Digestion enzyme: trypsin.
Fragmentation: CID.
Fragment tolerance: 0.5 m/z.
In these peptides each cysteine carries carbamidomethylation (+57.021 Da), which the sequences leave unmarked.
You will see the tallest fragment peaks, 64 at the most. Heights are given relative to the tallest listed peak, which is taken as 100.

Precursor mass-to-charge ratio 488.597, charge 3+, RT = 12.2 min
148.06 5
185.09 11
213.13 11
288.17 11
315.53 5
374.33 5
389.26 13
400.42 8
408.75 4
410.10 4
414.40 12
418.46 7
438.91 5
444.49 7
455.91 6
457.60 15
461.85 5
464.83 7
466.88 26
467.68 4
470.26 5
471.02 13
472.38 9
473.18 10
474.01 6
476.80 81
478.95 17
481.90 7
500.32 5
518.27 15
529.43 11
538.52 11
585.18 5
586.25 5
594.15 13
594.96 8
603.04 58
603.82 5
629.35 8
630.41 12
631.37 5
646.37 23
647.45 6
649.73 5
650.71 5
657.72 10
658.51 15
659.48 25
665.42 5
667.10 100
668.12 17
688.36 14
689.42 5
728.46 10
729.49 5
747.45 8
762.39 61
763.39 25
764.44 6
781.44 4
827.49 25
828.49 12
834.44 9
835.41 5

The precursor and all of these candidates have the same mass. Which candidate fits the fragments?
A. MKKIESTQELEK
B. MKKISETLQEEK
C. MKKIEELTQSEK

Final answer: A, MKKIESTQELEK. Matched b and y ions stand at 16 for A, 11 for B and 9 for C.

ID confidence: confident
What each peak is:
389.26,y3
518.27,y4
646.37,y5
747.45,y6
374.33,y6++
834.44,y7
603.04,y10++
667.10,y11++
630.41,b5
538.52,b9++
659.48,b11++
500.32,y4-H2O
629.35,y5-NH3
529.43,b9-H2O++
631.37,b5 M+1
647.45,y5 M+1
835.41,y7 M+1